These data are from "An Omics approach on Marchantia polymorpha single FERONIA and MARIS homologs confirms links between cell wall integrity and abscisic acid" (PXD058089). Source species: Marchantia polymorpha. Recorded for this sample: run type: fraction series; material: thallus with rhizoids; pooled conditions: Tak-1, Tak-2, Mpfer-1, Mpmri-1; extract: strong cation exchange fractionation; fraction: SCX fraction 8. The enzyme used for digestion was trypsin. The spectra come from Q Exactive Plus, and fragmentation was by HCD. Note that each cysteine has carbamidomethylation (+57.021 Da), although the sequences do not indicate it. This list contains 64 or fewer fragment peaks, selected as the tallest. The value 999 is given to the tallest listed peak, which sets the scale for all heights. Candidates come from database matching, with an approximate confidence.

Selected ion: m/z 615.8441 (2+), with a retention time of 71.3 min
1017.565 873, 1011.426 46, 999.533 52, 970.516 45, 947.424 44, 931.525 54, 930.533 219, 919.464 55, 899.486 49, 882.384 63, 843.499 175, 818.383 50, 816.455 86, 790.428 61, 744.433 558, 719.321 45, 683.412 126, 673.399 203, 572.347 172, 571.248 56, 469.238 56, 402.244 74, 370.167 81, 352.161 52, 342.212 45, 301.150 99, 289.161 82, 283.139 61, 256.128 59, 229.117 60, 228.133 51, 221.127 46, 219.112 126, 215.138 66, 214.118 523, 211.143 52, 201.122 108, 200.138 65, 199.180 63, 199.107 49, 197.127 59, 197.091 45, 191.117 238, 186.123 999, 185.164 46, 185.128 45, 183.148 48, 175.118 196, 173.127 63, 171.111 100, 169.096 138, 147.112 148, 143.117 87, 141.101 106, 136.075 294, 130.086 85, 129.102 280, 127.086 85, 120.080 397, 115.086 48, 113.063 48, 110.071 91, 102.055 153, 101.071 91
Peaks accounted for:
175.12 → y(1) +R
289.16 → y(3) +GG
402.24 → y(4) +L
572.35 → y(6) +GI
673.40 → y(7) +T
744.43 → y(8) +A
843.50 → y(9) +V
930.53 → y(10) +S
1017.57 → y(11) +S
214.12 → b(2) +NV
301.15 → b(3) +S
999.53 → b(11)
197.09 → b(2)-17
283.14 → b(3)-18
370.17 → b(4)-18
469.24 → b(5)-18
186.12 → a(2)
143.12 → internal-VA-28
171.11 → internal-VA
228.13 → internal-LGG
Proposed peptides:
* NVSSVATGILGGR 0.99
Mods: none; Elemental formula: C51H91N17O18; Error: +0.7 ppm; Matched intensity: 54%; Backbone bonds with an ion: 10 of 12; Residues whose order the peaks leave open: N1-V2, G8-I9